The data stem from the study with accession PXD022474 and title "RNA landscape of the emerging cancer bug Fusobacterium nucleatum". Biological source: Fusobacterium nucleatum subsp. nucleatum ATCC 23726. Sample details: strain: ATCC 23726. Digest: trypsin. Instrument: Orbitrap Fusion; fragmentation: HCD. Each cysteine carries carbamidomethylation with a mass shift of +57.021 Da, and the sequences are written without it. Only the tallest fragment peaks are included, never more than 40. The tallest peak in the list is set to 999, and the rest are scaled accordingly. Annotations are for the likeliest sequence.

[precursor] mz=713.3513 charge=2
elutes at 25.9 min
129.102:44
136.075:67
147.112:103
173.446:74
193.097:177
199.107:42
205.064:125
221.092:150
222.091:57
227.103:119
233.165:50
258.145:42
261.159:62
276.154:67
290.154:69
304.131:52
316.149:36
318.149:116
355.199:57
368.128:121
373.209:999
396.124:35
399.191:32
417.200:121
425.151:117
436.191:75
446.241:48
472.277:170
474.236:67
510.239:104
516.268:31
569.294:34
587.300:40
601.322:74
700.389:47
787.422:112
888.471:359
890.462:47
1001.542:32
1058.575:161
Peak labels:
  129.102 y1-H2O
  136.075 Y immonium
  147.112 y1
  193.097 a2
  199.107 int(PE-CO)
  205.064 int(M(ox)G)
  221.092 b2
  227.103 int(PE)
  258.145 y2-H2O
  276.154 y2
  304.131 b3-CH4SO
  316.149 int(SVE)
  318.149 int(M(ox)GI)
  355.199 y3-H2O
  368.128 b3
  373.209 y3
  417.200 int(TSVE)
  425.151 b4
  472.277 y4
  474.236 b5-CH4SO
  601.322 y5
  700.389 y6
  787.422 y7
  888.471 y8
  1001.542 y9
  1058.575 y10
Call: GYM(ox)GITSVEVPEK (almost certain, 99%)
Chemical formula: C62H100N14O22S
Precursor mass error: +1.6 ppm
Backbone bonds with an ion: 11 of 12
From protein: Uncharacterized protein (HMPREF0397_1289, D5RDK4)
Residues: 145-157
Neutral mass: 1424.688 Da
Order taken from the database: G1-Y2